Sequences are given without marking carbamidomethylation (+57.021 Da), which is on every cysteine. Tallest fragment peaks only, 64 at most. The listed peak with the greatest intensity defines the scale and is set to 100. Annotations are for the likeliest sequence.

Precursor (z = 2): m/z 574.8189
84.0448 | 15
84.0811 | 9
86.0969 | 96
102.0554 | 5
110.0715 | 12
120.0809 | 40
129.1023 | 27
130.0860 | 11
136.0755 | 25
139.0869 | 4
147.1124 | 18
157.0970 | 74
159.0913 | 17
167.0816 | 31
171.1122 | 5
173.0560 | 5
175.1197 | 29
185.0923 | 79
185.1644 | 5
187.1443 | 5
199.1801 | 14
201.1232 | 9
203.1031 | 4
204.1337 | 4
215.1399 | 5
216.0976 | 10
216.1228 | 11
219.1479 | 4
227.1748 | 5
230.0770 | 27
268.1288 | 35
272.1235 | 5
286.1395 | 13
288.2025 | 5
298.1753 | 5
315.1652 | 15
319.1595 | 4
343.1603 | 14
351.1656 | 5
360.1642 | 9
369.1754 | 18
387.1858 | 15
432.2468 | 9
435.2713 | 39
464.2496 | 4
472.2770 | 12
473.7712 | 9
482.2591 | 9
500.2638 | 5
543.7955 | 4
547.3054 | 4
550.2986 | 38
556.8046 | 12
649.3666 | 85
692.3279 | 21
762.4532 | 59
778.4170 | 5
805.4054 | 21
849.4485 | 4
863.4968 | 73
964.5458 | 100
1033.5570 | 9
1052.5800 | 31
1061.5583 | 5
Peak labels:
86.0969 → immonium L/I
120.0809 → immonium F
157.0970 → a2
167.0816 → b2-H2O
175.1197 → y1
185.0923 → b2
187.1443 → internal TL-CO
203.1031 → internal TT
215.1399 → internal TL
268.1288 → b3-H2O
286.1395 → b3
288.2025 → y2
369.1754 → b4-H2O
387.1858 → b4
435.2713 → y3
473.7712 → y8-H2O++
482.2591 → b5-H2O
550.2986 → y4
649.3666 → y5
762.4532 → y6
863.4968 → y7
964.5458 → y8
1033.5570 → y9-H2O
Assignment: PSTTLVDFLR
Estimated confidence: 0.99
Formula: C52H85N13O16; Monoisotopic mass: 1147.6237 Da; Intensity explained: 67%; Bond coverage: 8 of 9; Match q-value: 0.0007; Precursor neutral mass: 1147.623 Da; Peptide ends: one end was not made by the enzyme; Residues the ladder does not order: P1-S2

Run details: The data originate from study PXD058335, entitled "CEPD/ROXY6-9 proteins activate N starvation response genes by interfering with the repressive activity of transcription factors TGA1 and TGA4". The sample was prepared from Arabidopsis thaliana. The sample: strain: Col-0; material: root; treatment: biotin 150 µM, 1 h; extract: streptavidin pull-down of biotinylated proteins. Cleavage enzyme: trypsin. Spectra were acquired on Q Exactive HF. The peak lists were processed by MaxQuant, which moves fragments of known charge to their 1+ m/z.